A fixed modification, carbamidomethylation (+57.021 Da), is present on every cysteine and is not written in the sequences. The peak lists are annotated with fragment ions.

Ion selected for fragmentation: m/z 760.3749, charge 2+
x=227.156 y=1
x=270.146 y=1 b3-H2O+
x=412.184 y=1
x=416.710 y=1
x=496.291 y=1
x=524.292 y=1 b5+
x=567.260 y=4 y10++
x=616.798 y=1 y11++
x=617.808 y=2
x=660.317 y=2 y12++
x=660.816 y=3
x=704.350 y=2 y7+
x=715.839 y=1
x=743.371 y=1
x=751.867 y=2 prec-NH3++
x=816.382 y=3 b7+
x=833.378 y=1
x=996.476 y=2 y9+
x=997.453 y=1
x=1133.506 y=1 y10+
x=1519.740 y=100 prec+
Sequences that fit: {"TVSVHYEGSLENGK": "probable"}
Precursor mass error: +2.5 ppm
Matched intensity: 89%
Precursor neutral mass: 1518.735 Da

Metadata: Source organism: Flavobacterium johnsoniae. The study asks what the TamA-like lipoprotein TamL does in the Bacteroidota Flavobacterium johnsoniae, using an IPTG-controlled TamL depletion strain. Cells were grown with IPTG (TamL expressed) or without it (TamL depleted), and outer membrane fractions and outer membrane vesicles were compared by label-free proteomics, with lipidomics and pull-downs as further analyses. Recorded for this sample: medium: CYE medium. Proteins were cut into peptides with trypsin. Spectrometer: timsTOF Pro.